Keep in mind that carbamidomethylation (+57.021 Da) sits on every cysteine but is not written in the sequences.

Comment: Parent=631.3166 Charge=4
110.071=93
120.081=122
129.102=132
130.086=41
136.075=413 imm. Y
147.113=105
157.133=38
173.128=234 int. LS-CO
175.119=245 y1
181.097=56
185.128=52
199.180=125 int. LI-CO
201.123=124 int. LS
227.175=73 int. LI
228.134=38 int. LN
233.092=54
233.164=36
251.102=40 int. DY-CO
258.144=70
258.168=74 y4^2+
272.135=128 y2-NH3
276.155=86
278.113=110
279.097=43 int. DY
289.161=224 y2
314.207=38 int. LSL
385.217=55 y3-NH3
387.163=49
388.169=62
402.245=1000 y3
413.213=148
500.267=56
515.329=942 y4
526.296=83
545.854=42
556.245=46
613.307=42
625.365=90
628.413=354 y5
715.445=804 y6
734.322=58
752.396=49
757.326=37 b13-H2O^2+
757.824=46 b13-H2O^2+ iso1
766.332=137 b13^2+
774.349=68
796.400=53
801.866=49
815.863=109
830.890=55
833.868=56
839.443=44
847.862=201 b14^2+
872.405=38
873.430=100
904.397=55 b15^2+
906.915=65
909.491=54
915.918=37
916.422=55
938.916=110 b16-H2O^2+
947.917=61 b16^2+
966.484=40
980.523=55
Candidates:
1. TKPESERMPCAEDYLSLILNR (prob. 90%)
Mods: only the fixed ones
Formula: C107H176N30O36S2
Theoretical neutral mass: 2521.2305 Da
Explained intensity: 68%
Bonds covered: 8 of 20
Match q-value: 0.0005
Neutral mass: 2521.237 Da
Specificity: one end was not made by the enzyme
Residues whose order the peaks leave open: T1-D13

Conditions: Protein digestion was performed with trypsin. The peptides were measured on Q Exactive HF-X.